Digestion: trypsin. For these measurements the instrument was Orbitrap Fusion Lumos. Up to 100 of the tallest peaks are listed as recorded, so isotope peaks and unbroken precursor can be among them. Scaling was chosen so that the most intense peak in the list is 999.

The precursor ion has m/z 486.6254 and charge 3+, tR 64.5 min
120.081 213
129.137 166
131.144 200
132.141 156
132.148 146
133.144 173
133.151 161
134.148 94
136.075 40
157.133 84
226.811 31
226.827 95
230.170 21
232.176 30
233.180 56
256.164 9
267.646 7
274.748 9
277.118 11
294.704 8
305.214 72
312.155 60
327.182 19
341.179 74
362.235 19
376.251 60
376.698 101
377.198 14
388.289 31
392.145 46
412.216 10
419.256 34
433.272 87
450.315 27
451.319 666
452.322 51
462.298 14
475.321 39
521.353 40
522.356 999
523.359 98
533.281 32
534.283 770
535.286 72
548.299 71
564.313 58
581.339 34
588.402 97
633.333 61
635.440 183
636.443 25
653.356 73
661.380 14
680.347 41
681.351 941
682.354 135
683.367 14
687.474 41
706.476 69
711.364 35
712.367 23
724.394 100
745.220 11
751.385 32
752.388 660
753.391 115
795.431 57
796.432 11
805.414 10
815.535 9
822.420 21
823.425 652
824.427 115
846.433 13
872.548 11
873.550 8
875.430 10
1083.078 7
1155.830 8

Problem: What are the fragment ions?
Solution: 451.319 (y1 +K[TMTpro]); 522.356 (y2 +A); 635.440 (y3 +L); 706.476 (y4 +A); 362.235 (b1 +[TMTpro]-G); 419.256 (b2 +G); 534.283 (b3 +D); 681.351 (b4 +F); 752.388 (b5 +A); 823.425 (b6 +A); 805.414 (b6-H2O); 653.356 (a4); 724.394 (a5); 795.431 (a6); 256.164 (int. AAL); 120.081 (immonium F); 305.214 (tag ion); 129.137 (tag reporter); 131.144 (tag reporter); 132.141 (tag reporter); 132.148 (tag reporter); 133.144 (tag reporter); 133.151 (tag reporter); 134.148 (tag reporter); 452.322 (y1 isotope); 523.359 (y2 isotope); 535.286 (b3 isotope); 636.443 (y3 isotope); 682.354 (b4 isotope); 753.391 (b5 isotope); 796.432 (a6 isotope); 824.427 (b6 isotope)

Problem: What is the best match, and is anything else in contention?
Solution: [TMTpro]-GGDFAALAK[TMTpro] - 99%

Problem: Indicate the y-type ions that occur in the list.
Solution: y1, y2, y3 and y4.

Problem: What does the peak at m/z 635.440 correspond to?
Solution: m/z 635.440 represents y3, namely the last 3 residues (LAK), charge 1+.

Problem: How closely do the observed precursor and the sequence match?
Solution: Theoretical m/z = 486.6251, thus error = +0.6 ppm.